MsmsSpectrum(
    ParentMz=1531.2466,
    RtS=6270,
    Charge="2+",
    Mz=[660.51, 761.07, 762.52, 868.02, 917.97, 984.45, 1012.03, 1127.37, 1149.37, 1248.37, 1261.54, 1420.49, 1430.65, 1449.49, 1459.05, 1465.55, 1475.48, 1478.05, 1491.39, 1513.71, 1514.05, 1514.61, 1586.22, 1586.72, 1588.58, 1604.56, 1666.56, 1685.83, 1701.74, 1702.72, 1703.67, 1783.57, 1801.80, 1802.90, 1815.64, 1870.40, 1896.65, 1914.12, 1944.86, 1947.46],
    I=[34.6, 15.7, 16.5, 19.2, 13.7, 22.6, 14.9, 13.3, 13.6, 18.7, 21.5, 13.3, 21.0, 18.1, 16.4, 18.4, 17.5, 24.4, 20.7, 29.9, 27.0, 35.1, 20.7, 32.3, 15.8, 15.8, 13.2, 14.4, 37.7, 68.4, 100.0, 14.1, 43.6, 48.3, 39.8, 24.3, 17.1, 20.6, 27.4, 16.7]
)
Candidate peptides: no reliable match

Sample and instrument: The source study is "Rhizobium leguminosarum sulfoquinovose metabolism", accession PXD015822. Sample origin: Rhizobium cf. leguminosarum. Proteolysis: trypsin. Note that the data were acquired on LTQ Orbitrap Elite with CID fragmentation. Fragments were measured at unit resolution, so match them within 0.5 m/z.